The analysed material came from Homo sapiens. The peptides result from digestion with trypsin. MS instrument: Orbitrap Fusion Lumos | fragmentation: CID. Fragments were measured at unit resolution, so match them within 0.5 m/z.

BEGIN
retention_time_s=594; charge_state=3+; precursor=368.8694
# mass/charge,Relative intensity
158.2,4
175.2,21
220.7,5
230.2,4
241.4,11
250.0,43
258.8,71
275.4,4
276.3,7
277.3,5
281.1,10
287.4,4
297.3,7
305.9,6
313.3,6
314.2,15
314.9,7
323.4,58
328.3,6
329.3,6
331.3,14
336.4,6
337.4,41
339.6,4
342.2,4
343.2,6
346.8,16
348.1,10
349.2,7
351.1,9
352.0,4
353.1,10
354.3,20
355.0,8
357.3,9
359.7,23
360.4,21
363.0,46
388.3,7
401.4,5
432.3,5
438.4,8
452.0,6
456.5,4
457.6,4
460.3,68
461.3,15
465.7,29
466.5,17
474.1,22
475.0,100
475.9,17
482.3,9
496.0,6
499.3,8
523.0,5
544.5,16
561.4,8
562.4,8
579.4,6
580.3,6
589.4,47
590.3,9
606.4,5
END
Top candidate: [TMT6plex]-TEEQGRR (90%)
PTMs: a TMT 6/10/11-plex tag on the N-terminus; Chemical formula: C41[13C]4H78N15[15N]O16; Explained intensity: 39%; Backbone bonds with an ion: 4 of 6; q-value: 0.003; Protein: Golgi apparatus protein 1 (GLG1, Q92896); Protein positions: 603-609; Observed mass: 1103.586 Da; Order not fixed by the main ion series: T1-E2, G5-R6
Ion assignments: 175.2 (y1), 258.8 (y4 2+), 313.3 (y2-H2O), 314.2 (y5-H2O 2+ or y2-NH3), 323.4 (y5 2+), 331.3 (y2 or b1), 363.0 (p-H2O 3+), 388.3 (y3), 432.3 (a2), 460.3 (b2), 461.3 (b2 isotope), 561.4 (a3), 589.4 (b3), 590.3 (b3 isotope)